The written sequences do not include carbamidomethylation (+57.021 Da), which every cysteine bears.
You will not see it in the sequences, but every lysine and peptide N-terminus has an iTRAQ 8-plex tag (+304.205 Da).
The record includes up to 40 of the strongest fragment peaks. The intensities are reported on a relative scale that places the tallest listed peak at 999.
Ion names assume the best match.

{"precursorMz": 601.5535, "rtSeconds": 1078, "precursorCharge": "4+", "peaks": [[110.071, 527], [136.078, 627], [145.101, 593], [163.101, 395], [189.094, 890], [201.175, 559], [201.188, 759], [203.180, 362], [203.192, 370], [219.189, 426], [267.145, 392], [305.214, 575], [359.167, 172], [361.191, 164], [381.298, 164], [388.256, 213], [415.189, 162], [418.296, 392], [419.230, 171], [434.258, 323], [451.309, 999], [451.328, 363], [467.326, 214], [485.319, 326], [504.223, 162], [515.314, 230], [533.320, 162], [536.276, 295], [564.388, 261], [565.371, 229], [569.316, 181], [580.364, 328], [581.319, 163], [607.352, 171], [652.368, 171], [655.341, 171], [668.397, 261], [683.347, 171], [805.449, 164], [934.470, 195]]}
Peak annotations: 110.071 -> immonium H, 136.078 -> immonium Y, 305.214 -> tag ion, 536.276 -> b6++, 569.316 -> b2+, 580.364 -> y2+, 668.397 -> b3+, 805.449 -> b4+
Peptide: TYVHEHVYDEFVEK
Conf.: fairly confident
Theoretical neutral mass: 2402.2368 Da
Mass error: -21.6 ppm
Share of listed intensity explained: 22%
Bond coverage: 5 of 13
Protein match: aldehyde dehydrogenase (NAD(+)) (Ahy_A03g011066, A0A445DPK7)
Residues: 371-384
Protein's organism: Arachis hypogaea
Precursor neutral mass: 2402.185 Da

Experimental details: The sample analysed here came from Arachis hypogaea. Conditions of this sample: run type: fraction series; material: shell; extract: high-pH reversed-phase peptide fraction; itraq channels: mixed treatment conditions. The peptides result from digestion with trypsin. The data come from TripleTOF 5600.